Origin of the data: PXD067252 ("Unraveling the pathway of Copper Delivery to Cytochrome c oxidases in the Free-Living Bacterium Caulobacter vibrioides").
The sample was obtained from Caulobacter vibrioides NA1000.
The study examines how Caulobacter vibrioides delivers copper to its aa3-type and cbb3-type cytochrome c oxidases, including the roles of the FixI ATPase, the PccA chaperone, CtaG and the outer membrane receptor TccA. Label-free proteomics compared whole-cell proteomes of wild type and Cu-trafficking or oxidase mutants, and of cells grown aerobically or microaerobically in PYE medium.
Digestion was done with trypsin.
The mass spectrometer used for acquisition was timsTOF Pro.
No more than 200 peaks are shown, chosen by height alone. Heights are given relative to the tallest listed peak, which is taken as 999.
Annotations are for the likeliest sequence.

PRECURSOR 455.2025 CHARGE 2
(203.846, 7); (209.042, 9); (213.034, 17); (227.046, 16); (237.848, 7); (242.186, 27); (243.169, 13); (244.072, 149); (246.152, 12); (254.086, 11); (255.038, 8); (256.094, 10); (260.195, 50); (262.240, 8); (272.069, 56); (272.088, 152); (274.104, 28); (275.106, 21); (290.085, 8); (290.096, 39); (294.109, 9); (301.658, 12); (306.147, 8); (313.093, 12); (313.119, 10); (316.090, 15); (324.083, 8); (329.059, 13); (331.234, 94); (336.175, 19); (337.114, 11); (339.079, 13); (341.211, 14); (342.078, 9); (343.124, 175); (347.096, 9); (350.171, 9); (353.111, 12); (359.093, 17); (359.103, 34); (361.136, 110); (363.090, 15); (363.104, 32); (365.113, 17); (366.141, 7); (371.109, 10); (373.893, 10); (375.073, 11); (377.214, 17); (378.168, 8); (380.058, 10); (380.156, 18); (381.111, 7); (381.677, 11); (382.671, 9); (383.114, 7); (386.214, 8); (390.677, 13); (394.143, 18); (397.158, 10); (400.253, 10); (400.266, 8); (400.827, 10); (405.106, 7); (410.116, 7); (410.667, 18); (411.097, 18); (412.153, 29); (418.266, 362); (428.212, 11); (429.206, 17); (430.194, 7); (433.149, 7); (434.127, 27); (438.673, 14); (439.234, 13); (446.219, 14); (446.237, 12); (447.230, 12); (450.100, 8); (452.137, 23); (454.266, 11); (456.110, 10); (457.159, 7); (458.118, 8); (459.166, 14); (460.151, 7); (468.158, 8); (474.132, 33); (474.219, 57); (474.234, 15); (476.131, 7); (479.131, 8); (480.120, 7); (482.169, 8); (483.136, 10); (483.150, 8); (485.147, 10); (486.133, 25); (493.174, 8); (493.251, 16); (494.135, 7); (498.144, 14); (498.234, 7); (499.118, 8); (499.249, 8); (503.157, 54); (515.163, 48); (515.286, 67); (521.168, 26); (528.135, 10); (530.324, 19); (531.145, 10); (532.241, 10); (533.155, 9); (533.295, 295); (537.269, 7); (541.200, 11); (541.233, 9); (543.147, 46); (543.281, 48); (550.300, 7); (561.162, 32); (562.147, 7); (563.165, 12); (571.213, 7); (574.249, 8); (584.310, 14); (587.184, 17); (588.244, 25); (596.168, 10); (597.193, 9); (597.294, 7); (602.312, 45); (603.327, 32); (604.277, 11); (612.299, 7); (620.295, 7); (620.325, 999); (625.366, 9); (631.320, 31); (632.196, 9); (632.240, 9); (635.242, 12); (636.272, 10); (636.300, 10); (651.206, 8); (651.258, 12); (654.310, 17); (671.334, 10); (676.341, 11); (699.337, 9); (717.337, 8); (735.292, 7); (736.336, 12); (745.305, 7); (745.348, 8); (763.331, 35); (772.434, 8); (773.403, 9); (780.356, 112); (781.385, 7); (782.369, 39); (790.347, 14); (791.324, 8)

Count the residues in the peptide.
8 residues long.

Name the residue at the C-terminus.
Lysine, i.e. K.

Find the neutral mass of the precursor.
Neutral mass = 2 × (m/z − 1.00728) = 908.390 Da.

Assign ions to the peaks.
242.19 y(2)-H2O, 243.17 y(2)-NH3, 256.09 internal-DSA-H2O, 260.20 y(2), 272.07 b(2)-H2O, 272.09 internal-SDS-H2O, 274.10 internal-DSA, 290.10 internal-SDS, 301.66 y(6)-H2O^2+, 331.23 y(3), 359.10 b(3)-H2O, 361.14 internal-SDSA, 381.68 y(7)-H2O^2+, 390.68 y(7)^2+, 400.25 y(4)-H2O, 418.27 y(4), 474.13 b(4)-H2O, 515.29 y(5)-H2O, 533.30 y(5), 561.16 b(5)-H2O, 602.31 y(6)-H2O, 620.33 y(6), 632.20 b(6)-H2O, 763.33 y(7)-NH3, 780.36 y(7)

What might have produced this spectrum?
EC[+57.0215]SDSALK
Estimated probability: 0.99
Also possible: none in contention